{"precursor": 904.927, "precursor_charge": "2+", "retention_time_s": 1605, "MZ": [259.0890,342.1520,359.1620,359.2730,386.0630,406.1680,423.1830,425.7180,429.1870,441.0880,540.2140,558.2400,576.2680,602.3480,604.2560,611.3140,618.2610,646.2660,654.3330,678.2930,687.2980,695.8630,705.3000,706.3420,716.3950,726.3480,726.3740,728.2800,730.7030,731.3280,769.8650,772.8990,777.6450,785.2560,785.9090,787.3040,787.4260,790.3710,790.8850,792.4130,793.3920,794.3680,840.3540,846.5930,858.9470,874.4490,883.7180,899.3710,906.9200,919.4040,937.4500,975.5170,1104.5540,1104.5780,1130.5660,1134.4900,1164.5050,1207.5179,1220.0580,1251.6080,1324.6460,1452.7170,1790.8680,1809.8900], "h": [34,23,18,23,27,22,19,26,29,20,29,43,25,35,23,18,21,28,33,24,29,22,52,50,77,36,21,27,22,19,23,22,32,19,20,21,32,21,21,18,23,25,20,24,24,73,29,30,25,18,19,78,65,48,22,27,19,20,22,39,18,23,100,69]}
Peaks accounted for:
558.24 b5
602.35 y6
687.30 b6-H2O
705.30 b6
716.40 y8
726.35 y15^2+
787.43 y9
790.89 y16^2+
874.45 y10
975.52 y11
1104.55 y12
1207.52 b12
1251.61 y13
Leading candidate: EVEEAFETSAGGGDAIKV
Certainty: 0.99
Mods: none
Molecular formula: C77H121N19O31
Cleavages seen: 9 of 17
Precursor neutral mass: 1807.839 Da
Peptide ends: one end was not made by the enzyme
Order not shown by the fragments: E1-V2, E4-A5, G13-V18

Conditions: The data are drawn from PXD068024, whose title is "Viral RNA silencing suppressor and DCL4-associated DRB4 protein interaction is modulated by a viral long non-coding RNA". The sample was obtained from Nicotiana benthamiana. The sample: material: leaf; treatment: TurboID-EYFP-p14 (bait); extract: streptavidin enrichment of biotinylated proteins; dose: 200 µM biotin; time: 40 h post-infiltration plus 6 h biotin; method: timsTOF Pro 2, DDA. Proteins were cut into peptides with trypsin.